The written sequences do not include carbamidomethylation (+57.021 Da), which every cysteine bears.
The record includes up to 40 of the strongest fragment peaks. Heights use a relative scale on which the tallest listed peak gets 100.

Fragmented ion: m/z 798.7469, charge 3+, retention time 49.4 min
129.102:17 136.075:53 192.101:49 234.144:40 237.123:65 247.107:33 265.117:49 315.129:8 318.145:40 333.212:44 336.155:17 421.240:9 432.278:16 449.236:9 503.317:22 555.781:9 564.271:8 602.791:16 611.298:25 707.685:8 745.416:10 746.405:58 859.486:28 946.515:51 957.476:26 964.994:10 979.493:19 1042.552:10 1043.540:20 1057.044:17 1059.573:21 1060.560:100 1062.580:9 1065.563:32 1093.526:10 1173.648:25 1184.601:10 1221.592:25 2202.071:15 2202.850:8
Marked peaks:
234.144	y2
333.212	y3
432.278	y4
503.317	y5
746.405	y7
859.486	y8
946.515	y9
1060.560	y10
1173.648	y11
1065.563	y19++
265.117	b2
336.155	b3
449.236	b4
564.271	b5
979.493	b8
1093.526	b9
1221.592	b10
611.298	b10++
129.102	y1-H2O
421.240	y8-H2O++
1042.552	y10-H2O
1043.540	y10-NH3
964.994	y17-NH3++
1057.044	y19-NH3++
247.107	b2-H2O
318.145	b3-H2O
602.791	b10-NH3++
237.123	a2
315.129	internal N[Deamidated]QA
136.075	imm Y
Peptide: YTALDKWTNQLNSLN[Deamidated]QAVVSK - 0.55; alternatively YTALDKWTNQLNSLNQ[Deamidated]AVVSK - 0.40
Source protein: COP9 signalosome complex subunit 2 (COPS2, P61201)

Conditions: Organism: Homo sapiens. Digest: trypsin. Note that fragmentation was by HCD.